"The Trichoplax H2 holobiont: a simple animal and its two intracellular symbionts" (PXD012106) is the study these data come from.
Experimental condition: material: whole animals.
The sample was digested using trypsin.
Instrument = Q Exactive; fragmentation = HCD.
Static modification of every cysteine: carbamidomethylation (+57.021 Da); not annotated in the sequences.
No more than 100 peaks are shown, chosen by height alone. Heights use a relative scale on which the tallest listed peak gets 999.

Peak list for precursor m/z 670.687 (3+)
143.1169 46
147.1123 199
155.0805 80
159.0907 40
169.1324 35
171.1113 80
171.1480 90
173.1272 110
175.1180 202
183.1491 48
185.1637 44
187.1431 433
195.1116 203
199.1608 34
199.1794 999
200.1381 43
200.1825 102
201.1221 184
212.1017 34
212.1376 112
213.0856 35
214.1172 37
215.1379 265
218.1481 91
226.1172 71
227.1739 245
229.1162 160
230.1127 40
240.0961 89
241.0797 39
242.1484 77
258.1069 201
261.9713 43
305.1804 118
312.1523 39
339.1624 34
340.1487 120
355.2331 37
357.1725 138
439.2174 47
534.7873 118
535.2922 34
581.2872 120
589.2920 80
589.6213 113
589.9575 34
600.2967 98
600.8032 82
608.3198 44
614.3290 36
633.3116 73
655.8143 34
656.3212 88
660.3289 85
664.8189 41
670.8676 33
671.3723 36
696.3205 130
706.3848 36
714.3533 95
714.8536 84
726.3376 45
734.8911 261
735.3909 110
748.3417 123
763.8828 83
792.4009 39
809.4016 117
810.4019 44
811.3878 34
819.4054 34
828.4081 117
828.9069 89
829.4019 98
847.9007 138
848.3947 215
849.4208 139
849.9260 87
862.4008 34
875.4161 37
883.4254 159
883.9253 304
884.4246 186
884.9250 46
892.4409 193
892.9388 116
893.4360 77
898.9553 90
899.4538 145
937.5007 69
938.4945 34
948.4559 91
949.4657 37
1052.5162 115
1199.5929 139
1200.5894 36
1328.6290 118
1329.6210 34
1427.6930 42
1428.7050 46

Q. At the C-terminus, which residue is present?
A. Lysine, symbol K.

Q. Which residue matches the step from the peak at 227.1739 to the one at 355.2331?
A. Delta = 128.0592; match: glutamine (Q) (residue mass 128.0586).

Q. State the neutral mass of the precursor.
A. Evaluating 3 × (m/z − 1.00728) gives 2009.039 Da.

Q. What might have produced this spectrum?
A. LIQEVVEFDKLDFESAK
Est. probability: 0.99

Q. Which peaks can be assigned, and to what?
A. y1 147.1123 | y2 218.1481 | y3 305.1804 | y5 581.2872 | y6 696.3205 | y7 809.4016 | y8 937.5007 | y9 1052.5162 | y10 1199.5929 | y10 2+ 600.2967 | y11 1328.6290 | y11 2+ 664.8189 | y12 1427.6930 | y12 2+ 714.3533 | y13 2+ 763.8828 | y14 2+ 828.4081 | y15 2+ 892.4409 | b2 227.1739 | b3 355.2331 | y2-H2O 200.1381 | y2-NH3 201.1221 | y6-NH3 2+ 340.1487 | y11-H2O 2+ 655.8143 | y14-H2O 2+ 819.4054 | y15-H2O 2+ 883.4254 | y15-NH3 2+ 883.9253 | b12-H2O 2+ 706.3848 | a2 199.1794 | int. EV 229.1162 | int. QE-CO 230.1127 | int. QE-H2O 240.0961 | int. IQ 242.1484 | int. QE 258.1069 | int. QEV-H2O 339.1624 | int. QEV 357.1725 | a2 M+1 200.1825 | y10 2+ M+1 600.8032 | y12 2+ M+1 714.8536 | y7 M+1 810.4019 | y14 2+ M+1 828.9069 | y14 2+ M+2 829.4019 | y15-NH3 2+ M+1 884.4246 | y15-NH3 2+ M+2 884.9250 | y15 2+ M+1 892.9388 | y15 2+ M+2 893.4360 | y10 M+1 1200.5894 | y11 M+1 1329.6210 | y12 M+1 1428.7050

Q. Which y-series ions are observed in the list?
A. y1, y2, y3, y5, y6, y7, y8, y9, y10, y11, y12, y13, y14 and y15.

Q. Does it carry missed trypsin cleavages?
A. No cut occurred after K10, so the count is 1.

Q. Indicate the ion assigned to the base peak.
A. The ion a2 gives the peak at m/z 199.1794; it corresponds to the first 2 residues (LI), charge 1+, minus CO.